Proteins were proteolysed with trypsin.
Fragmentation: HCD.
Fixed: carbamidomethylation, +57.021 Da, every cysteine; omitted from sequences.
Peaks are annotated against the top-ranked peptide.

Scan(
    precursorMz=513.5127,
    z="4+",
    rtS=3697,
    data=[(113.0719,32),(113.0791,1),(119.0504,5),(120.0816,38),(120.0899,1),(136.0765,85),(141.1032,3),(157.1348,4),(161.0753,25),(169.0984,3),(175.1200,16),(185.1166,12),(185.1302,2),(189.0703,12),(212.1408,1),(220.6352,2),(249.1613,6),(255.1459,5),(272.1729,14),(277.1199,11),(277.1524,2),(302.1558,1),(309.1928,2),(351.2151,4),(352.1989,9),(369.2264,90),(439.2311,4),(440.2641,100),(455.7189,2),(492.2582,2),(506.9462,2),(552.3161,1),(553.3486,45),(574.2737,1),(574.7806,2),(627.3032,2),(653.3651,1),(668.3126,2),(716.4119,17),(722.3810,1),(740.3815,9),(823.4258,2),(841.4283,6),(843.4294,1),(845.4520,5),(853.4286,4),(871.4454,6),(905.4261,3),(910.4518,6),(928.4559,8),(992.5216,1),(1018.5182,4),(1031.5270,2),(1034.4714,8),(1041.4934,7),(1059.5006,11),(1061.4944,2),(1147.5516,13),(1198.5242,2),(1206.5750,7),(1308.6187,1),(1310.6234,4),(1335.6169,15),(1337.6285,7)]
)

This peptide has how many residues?
18 residues in total.

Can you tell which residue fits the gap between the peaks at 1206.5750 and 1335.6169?
The gap amounts to 129.0419; the matching residue is glutamate (E) at residue mass 129.0426.

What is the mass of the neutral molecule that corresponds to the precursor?
2050.022 Da, which is the difference m/z − 1.00728 multiplied by 4.

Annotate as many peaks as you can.
y1	175.1200
y2	272.1729
y3	369.2264
y3++	185.1166
y4	440.2641
y4++	220.6352
y5	553.3486
y6	716.4119
y7	845.4520
y8	992.5216
b2	189.0703
b3	302.1558
b7	740.3815
b8	841.4283
b9	928.4559
b10	1059.5006
b11	1206.5750
b12	1335.6169
b12++	668.3126
y2-NH3	255.1459
y3-H2O	351.2151
y3-NH3	352.1989
b8-H2O	823.4258
b9-H2O	910.4518
b10-H2O	1041.4934
a2	161.0753
int AP-CO	141.1032
int LA-CO	157.1348
int AP	169.0984
int LA	185.1302
int FE	277.1199
int LSTH	439.2311
F immonium	120.0816
Y immonium	136.0765

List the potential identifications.
* GMLSTHLTSMFEYLAPPR (99%)

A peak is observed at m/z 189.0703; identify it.
That's b2 at m/z 189.0703, in other words the first 2 residues (GM), charge 1+.

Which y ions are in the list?
y1, y2, y3, y4, y5, y6, y7 and y8.

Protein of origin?
Cyclin-dependent kinase 9 (CDK9, P50750), residues 326 to 343.

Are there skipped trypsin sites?
None present.